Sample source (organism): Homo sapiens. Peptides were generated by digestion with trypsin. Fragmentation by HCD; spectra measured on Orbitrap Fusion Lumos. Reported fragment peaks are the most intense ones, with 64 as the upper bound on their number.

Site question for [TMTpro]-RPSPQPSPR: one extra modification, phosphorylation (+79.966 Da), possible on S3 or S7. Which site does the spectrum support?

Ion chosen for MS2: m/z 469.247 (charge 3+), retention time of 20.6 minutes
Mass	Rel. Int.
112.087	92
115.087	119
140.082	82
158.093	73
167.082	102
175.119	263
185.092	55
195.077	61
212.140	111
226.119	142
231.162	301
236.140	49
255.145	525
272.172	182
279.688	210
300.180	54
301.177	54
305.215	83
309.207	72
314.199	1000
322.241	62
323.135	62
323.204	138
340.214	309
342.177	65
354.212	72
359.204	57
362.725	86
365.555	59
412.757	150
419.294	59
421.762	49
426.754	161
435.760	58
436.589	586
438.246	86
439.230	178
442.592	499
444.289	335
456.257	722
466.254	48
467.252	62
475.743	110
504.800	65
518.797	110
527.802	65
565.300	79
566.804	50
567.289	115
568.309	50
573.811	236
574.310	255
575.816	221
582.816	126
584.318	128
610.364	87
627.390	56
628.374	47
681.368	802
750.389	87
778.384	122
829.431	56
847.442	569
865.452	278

Judged by y4 at 456.257, y5 at 584.318 and y6 at 681.368, the fit is to S3 and not to S7. The modification is assigned to S3: [TMTpro]-RPS[Phospho]PQPSPR.

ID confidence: 0.99
Annotation: 112.087 [immonium R-NH3], 158.093 [y1-NH3], 167.082 [int(PS-H2O)], 175.119 [y1], 185.092 [int(PS)], 226.119 [int(PQ)], 231.162 [b1++], 255.145 [y2-NH3], 272.172 [y2], 279.688 [b2++], 305.215 [tag ion], 314.199 [b3-H3PO4++], 342.177 [y3-NH3], 359.204 [y3], 362.725 [b4-H3PO4++], 426.754 [b5-H3PO4++], 436.589 [precursor-H3PO4+++], 438.246 [y4-H2O], 439.230 [y4-NH3], 456.257 [y4], 475.743 [b5++], 518.797 [b7-H3PO4++], 567.289 [y5-NH3], 584.318 [y5], 627.390 [b3-H3PO4], 681.368 [y6], 750.389 [y7-H3PO4], 847.442 [y8-H3PO4]